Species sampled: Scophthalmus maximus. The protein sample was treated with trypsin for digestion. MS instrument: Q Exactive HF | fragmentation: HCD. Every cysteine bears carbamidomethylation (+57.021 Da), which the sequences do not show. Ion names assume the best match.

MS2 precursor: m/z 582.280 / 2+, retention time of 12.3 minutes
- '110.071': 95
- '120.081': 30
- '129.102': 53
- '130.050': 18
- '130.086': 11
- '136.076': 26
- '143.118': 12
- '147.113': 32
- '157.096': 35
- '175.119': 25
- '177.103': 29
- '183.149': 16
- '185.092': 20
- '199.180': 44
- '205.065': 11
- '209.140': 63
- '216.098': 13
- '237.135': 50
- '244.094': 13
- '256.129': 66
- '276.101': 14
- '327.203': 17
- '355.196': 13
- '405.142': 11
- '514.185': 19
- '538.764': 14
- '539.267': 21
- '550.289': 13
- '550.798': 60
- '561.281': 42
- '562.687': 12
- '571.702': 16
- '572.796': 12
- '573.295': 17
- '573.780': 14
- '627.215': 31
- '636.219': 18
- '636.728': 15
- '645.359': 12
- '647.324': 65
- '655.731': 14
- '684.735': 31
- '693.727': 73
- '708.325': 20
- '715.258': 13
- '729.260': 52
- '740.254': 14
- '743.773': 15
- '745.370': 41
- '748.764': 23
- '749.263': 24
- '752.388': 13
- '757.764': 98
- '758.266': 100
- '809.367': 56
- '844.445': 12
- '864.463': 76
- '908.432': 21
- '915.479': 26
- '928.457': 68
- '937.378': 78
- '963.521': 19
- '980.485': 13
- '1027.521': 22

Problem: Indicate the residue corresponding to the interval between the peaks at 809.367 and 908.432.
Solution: Delta = 99.065; match: valine (V) (residue mass 99.068).

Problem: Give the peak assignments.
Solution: 175.119 (y1 +R) | 561.281 (y5) | 708.325 (y6 +M[+15.9949]) | 809.367 (y7 +T) | 908.432 (y8 +V) | 538.764 (y10(2+) +PA) | 185.092 (b2 +SP) | 256.129 (b3 +A) | 355.196 (b4 +V) | 745.370 (y7-CH4SO) | 157.096 (a2) | 327.203 (a4)

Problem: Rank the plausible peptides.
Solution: SPAVTM[+15.9949]PTMGR (secure)

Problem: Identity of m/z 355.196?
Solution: Peak at m/z 355.196, assigned b4: the first 4 residues (SPAV), charge 1+.